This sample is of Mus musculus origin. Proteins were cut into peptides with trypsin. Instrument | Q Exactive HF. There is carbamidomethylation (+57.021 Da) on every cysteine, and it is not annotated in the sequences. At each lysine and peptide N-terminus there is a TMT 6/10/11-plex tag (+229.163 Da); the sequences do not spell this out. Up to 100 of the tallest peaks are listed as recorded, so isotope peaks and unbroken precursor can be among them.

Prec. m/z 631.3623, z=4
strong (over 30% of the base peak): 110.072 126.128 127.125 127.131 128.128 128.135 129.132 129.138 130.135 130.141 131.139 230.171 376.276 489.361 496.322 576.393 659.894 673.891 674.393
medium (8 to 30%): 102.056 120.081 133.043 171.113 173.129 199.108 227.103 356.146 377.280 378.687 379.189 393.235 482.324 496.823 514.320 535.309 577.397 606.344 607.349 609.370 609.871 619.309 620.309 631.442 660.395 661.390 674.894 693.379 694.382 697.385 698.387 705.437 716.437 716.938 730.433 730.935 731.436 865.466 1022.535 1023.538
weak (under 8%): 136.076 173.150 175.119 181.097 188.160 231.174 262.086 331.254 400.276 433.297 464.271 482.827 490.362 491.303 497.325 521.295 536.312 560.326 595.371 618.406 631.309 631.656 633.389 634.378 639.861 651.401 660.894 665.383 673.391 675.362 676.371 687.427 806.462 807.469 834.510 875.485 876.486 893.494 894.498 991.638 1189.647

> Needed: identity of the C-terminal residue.
K, that is, lysine.

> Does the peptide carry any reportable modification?
No, nothing to report.

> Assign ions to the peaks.
376.276: y1 +K, 489.361: y2 +L, 576.393: y3 +S, 705.437: y4 +E, 865.466: y5 +C, 393.235: b1 +Y, 464.271: b2 +A, 521.295: b3 +G, 634.378: b4 +L, 991.638: b5 +K, 496.322: b5++, 609.370: b7++ +PE, 673.891: b8++ +E, 730.433: b9++ +L, 687.427: y4-H2O, 665.383: b8-NH3++, 356.146: PEE internal, 102.056: imm. E, 133.043: imm. C(cam), 136.076: imm. Y, 230.171: tag ion, 126.128: reporter ion, 127.125: reporter ion, 127.131: reporter ion, 128.128: reporter ion, 128.135: reporter ion, 129.132: reporter ion, 129.138: reporter ion, 130.135: reporter ion, 130.141: reporter ion, 131.139: reporter ion, 231.174: tag ion isotope, 377.280: y1 isotope, 490.362: y2 isotope, 496.823: b5++ isotope, 497.325: b5++ 2nd isotope, 577.397: y3 isotope, 609.871: b7++ isotope, 674.393: b8++ isotope, 674.894: b8++ 2nd isotope, 730.935: b9++ isotope, 731.436: b9++ 2nd isotope

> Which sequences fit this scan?
YAGLKPEELPTCESLK (0.99)